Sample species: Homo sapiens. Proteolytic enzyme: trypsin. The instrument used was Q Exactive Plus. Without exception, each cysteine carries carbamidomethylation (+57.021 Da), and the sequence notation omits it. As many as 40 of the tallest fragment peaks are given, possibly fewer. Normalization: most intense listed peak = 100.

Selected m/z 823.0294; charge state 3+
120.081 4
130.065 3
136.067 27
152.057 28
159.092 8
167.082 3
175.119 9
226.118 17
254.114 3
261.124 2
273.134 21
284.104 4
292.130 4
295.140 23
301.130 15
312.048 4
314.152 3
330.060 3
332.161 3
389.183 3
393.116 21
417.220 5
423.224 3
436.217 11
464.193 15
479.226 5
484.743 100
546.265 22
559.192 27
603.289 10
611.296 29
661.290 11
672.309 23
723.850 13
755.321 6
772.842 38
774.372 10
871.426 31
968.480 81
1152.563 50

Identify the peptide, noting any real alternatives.
NWYQSMIPQS(+79.97)PSPPLDEQNR
Posterior probability: 99%
Other contenders: none

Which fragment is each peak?
175.119 is y1 | 417.220 is y3 | 546.265 is y4 | 661.290 is y5 | 774.372 is y6 | 871.426 is y7 | 436.217 is y7++ | 968.480 is y8 | 484.743 is y8++ | 1152.563 is y10 | 772.842 is y13++ | 301.130 is b2 | 464.193 is b3 | 611.296 is y11-H3PO4++ | 723.850 is y13-H3PO4++ | 284.104 is b2-NH3 | 273.134 is a2 | 226.118 is int PQ | 292.130 is int YQ | 314.152 is int SMI-H2O | 332.161 is int SMI | 393.116 is int PQS(+79.97) | 423.224 is int PPLD | 159.092 is Imm-W

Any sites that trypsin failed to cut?
No missed cleavages.

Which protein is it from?
3',5'-cyclic-AMP phosphodiesterase 4B (PDE4B, Q07343), residues 650 to 669.